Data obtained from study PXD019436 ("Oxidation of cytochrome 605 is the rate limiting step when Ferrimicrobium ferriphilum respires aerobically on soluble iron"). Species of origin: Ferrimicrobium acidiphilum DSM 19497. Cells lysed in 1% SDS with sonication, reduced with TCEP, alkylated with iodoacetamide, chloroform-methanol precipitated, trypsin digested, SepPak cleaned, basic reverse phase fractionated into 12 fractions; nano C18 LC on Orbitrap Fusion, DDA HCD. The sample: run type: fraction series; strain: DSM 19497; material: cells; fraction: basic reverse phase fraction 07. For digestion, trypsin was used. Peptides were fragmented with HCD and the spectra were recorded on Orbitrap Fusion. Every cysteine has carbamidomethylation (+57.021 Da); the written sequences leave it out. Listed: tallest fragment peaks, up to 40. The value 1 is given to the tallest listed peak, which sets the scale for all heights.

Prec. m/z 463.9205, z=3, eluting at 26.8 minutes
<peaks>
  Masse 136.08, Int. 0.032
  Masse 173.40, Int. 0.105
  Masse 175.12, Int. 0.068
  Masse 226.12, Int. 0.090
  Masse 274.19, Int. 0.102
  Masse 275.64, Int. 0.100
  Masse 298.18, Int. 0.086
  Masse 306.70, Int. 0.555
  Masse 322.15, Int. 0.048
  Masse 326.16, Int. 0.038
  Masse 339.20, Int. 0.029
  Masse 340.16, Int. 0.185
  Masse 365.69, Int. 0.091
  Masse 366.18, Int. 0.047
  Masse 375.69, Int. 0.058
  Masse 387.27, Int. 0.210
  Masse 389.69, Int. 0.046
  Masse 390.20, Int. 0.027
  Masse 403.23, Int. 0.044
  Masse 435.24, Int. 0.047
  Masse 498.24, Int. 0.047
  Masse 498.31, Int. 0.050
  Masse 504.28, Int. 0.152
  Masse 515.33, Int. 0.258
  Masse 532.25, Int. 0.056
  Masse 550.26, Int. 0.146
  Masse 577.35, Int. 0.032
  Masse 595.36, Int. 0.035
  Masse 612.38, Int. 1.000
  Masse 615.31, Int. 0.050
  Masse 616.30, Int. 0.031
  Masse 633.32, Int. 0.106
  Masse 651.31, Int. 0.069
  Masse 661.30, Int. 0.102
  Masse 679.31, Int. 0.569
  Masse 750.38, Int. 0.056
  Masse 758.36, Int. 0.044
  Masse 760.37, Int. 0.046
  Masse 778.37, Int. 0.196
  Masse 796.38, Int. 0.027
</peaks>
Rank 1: PSHLDEVPQIVR
Probability correct: 0.99
PTMs: none
Elemental formula: C61H100N18O19
Monoisotopic mass: 1388.7412 Da
Mass error: -1.1 ppm
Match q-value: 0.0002
From protein: Ribosome hibernation promoting factor (hpf, A0A0D8FUW9)
Position in protein: 113-124
Taxon: Ferrimicrobium acidiphilum
Order not shown by the fragments: P1-H3
Peaks accounted for:
  175.12 y1
  226.12 int. PQ
  274.19 y2
  275.64 b5^2
  298.18 y5-NH3^2
  306.70 y5^2
  322.15 b3
  339.20 int. PQI
  340.16 b6^2
  387.27 y3
  389.69 b7^2
  435.24 b4
  498.31 y4-NH3
  515.33 y4
  532.25 b5-H2O
  550.26 b5
  595.36 y5-NH3
  612.38 y5
  651.31 a6
  661.30 b6-H2O
  679.31 b6
  750.38 a7
  760.37 b7-H2O
  778.37 b7